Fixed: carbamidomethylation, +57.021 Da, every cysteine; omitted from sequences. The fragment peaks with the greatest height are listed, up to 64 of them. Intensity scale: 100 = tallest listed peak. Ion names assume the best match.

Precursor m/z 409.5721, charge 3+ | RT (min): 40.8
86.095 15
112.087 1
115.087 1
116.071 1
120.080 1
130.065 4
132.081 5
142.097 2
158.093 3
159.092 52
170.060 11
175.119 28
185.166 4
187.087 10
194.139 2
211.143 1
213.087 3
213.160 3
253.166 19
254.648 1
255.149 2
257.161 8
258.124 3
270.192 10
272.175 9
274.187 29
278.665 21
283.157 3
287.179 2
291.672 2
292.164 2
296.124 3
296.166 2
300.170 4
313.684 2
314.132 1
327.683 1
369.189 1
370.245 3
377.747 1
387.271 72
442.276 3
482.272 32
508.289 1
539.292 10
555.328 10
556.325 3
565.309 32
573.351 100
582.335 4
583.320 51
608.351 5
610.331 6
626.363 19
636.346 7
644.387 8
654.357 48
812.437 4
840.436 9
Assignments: 175.119 = y1 +R; 274.187 = y2 +V; 387.271 = y3 +I; 194.139 = y3++; 573.351 = y4 +W; 287.179 = y4++; 644.387 = y5 +A; 270.192 = b2 +LR; 482.272 = b4 +PD; 583.320 = b5 +T; 292.164 = b5++; 654.357 = b6 +A; 327.683 = b6++; 840.436 = b7 +W; 158.093 = y1-NH3; 257.161 = y2-NH3; 370.245 = y3-NH3; 556.325 = y4-NH3; 278.665 = y4-NH3++; 253.166 = b2-NH3; 565.309 = b5-H2O; 283.157 = b5-H2O++; 636.346 = b6-H2O; 555.328 = a5; 626.363 = a6; 812.437 = a7; 185.166 = IV-CO internal; 213.087 = PD internal; 213.160 = IV internal; 258.124 = AW internal; 272.175 = WI-CO internal; 296.124 = PDT-H2O internal; 300.170 = WI internal; 314.132 = PDT internal; 369.189 = RPD internal; 86.095 = imm. L/I; 112.087 = imm. R-NH3; 159.092 = imm. W
Rank 1: LRPDTAWIVR 99%
Molecular formula: C56H91N17O14
Mass error: +1.1 ppm
Intensity explained: 89%
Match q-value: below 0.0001
Measured neutral mass: 1225.694 Da
Order not fixed by the main ion series: L1-R2, P3-D4

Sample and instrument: The material is from Sordaria macrospora. Experimental condition: strain: R19027 (wild type); genotype: wild type; genome: PRJNA391581; material: mycelium; time: 7 days; medium: BMM liquid medium; method: trypsin digestion, pH 8. Cleavage enzyme: trypsin.